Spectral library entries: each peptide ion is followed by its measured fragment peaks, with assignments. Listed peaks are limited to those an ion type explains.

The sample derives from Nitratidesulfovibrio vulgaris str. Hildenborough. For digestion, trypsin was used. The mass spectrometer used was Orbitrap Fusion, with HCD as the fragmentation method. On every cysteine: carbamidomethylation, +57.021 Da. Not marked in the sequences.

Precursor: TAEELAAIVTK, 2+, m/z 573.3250
[102.055]=134 <E immonium>
[145.098]=570 <a2>
[155.082]=256 <b2-H2O>
[173.093]=1000 <b2>
[248.161]=159 <y2>
[256.166]=52 <internal-LAA>
[302.136]=112 <b3>
[330.131]=45 <internal-AEE>
[347.230]=248 <y3>
[372.177]=68 <internal-EEL>
[460.316]=171 <y4>
[531.352]=228 <y5>
[602.390]=434 <y6>
[715.474]=261 <y7>
[844.519]=205 <y8>
[955.551]=62 <y9-H2O>
[973.561]=378 <y9>
P(correct): 0.99